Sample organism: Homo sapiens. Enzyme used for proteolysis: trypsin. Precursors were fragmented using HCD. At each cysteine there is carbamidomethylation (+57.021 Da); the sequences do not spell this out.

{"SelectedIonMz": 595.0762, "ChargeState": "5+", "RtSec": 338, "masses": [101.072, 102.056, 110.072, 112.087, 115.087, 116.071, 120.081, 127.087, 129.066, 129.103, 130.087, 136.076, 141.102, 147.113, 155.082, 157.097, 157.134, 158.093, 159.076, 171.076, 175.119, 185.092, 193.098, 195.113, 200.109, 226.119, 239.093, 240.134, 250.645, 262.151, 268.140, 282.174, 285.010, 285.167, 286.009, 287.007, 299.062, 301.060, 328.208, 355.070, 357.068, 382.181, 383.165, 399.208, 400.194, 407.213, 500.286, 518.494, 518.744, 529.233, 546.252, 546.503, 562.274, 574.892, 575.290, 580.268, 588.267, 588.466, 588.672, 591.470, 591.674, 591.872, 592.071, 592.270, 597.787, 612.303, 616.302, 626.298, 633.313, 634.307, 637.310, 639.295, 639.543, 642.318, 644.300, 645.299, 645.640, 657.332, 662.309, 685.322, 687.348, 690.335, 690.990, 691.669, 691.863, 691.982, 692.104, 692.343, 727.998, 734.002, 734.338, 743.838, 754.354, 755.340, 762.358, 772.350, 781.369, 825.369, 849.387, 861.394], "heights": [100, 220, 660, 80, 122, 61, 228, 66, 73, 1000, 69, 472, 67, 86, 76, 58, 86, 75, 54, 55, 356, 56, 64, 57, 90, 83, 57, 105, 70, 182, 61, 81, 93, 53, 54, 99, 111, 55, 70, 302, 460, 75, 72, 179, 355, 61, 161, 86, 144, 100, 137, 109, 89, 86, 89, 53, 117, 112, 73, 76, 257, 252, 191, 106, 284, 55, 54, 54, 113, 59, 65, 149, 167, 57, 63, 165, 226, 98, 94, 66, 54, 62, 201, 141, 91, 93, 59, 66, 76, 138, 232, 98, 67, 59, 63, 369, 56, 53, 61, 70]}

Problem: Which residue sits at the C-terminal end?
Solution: That is arginine (R).

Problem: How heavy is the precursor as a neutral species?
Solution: With 1.00728 as the proton mass, (m/z − 1.00728) × 5 = 2970.345 Da.

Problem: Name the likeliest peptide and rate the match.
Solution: QRDEKDEHGRAYYEFREEAYHSR
Reliability: 0.99

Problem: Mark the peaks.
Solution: 101.072 a(1), 102.056 Imm-E, 110.072 Imm-H, 112.087 Imm-R-NH3, 120.081 Imm-F, 136.076 Imm-Y, 158.093 y(1)-NH3, 175.119 y(1), 200.109 y(3)(2+), 262.151 y(2), 268.140 b(2)-NH3, 285.167 b(2), 382.181 b(3)-H2O, 383.165 b(3)-NH3, 399.208 y(3), 400.194 b(3), 529.233 b(4), 562.274 y(4), 591.470 precursor-H2O(5+), 591.674 precursor-NH3(5+), 591.872 precursor-NH3(5+)+i, 592.071 precursor-NH3(5+)+2i, 592.270 precursor-NH3(5+)+3i, 597.787 y(9)(2+), 626.298 b(10)(2+), 633.313 y(5), 645.299 y(15)(3+), 645.640 y(15)(3+)+i, 657.332 b(5), 662.309 y(10)(2+), 690.990 y(16)(3+), 734.002 y(17)(3+), 734.338 b(12)-H2O(2+), 743.838 y(11)(2+), 754.354 b(6)-H2O, 755.340 b(6)-NH3, 762.358 y(6), 772.350 b(6), 825.369 y(12)(2+)

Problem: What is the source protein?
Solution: Heterogeneous nuclear ribonucleoprotein U-like protein 2 (HNRNPUL2, Q1KMD3), residues 203 to 225.

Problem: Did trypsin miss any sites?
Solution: Uncut after R2, K5, R10 and R16; total 4.